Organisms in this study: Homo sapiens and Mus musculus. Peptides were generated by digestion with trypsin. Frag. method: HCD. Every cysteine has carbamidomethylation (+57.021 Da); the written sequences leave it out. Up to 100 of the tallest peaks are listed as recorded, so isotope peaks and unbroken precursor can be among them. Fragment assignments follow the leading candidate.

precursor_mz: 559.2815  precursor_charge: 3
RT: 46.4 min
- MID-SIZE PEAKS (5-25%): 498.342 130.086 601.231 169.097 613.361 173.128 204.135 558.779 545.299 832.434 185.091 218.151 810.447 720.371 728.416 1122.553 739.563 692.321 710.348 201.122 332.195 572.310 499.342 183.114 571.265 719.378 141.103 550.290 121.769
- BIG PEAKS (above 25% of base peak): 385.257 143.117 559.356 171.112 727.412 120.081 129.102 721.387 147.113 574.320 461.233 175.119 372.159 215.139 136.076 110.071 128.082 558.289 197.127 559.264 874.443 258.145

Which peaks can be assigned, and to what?
147.11,y1
218.15,y2
332.20,y3
461.23,y4
574.32,y5
721.39,y6
1122.55,y10
171.11,b2
258.15,b3
129.10,y1-18
130.09,y1-17
201.12,y2-17
832.43,y7-17
143.12,a2
120.08,immonium F

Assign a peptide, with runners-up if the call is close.
GLSPAQADSQFLENAK (firm)

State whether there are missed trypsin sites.
Zero.